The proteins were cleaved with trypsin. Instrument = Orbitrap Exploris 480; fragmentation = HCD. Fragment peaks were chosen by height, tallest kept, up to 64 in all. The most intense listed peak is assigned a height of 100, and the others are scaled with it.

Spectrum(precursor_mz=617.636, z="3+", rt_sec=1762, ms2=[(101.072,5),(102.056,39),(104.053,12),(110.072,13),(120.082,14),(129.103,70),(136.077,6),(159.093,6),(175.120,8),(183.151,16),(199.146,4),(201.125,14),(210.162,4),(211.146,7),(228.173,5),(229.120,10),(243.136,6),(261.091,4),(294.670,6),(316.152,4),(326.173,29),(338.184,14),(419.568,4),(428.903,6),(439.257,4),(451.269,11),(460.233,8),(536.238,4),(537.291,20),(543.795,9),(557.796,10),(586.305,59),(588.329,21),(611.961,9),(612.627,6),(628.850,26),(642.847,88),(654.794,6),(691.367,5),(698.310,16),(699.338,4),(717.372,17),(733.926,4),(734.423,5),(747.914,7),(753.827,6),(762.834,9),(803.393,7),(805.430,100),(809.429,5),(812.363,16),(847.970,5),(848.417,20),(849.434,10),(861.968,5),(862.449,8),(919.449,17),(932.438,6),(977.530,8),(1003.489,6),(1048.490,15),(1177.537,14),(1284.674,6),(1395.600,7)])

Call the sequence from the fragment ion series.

From precursor m/z 617.636 and charge 3+, the neutral mass comes to 1849.886 Da.

Stepping through the y ions from the C-terminus, beginning from water plus a proton (19.018):
y1 175.120: +156.102 = R
y2 338.184: +163.064 = Y
y3 451.269: +113.085 = L/I
y4 588.329: +137.060 = H
y5 717.372: +129.043 = E
y6 848.417: +131.045 = M
y7 919.449: +71.032 = A
y8 1048.490: +129.041 = E
y9 1177.537: +129.047 = E
y11 1395.600: +218.063 = possibly A + M(+15.99), or M + S (order not shown)
Subtracting the last y ion from MH+: 455.29 = a stretch that the mass alone does not identify

b series | from N-terminus | start H+ (1.007):
b2 228.173: +227.166 = possibly K + V (order not shown)
b? 803.393: +575.220 = a stretch that the mass alone does not identify
b? 932.438: +129.045 = E
b? 1003.489: +71.051 = A

b 228.173 plus y 1395.600 differs from the neutral mass plus two protons by 228.13 = possibly D + L/I, or E + V (order not shown)

Partial sequence: <227.166><228.13><218.063>EEAMEHLYR. Leu and Ile weigh the same, so both are written L.

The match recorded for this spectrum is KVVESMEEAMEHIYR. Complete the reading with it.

227.166: KV, 227.163 by calculation
228.13: VE, 228.111 by calculation
218.063: SM, 218.073 by calculation
The peptide's calculated mass is 1849.870 Da.

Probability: 99%
Identified fragments: 102.056 -> imm E; 104.053 -> imm M; 110.072 -> imm H; 136.077 -> imm Y; 175.120 -> y1; 210.162 -> b2-H2O; 211.146 -> b2-NH3; 228.173 -> b2; 294.670 -> y4^2; 316.152 -> int. VES; 338.184 -> y2; 439.257 -> b4-NH3; 451.269 -> y3; 460.233 -> y7^2; 588.329 -> y4; 611.961 -> precursor-NH3^3; 654.794 -> y10^2; 698.310 -> y11^2; 717.372 -> y5; 753.827 -> y12-H2O^2; 762.834 -> y12^2; 803.393 -> b7; 812.363 -> y13^2; 848.417 -> y6; 919.449 -> y7; 932.438 -> b8; 1003.489 -> b9; 1048.490 -> y8; 1177.537 -> y9; 1395.600 -> y11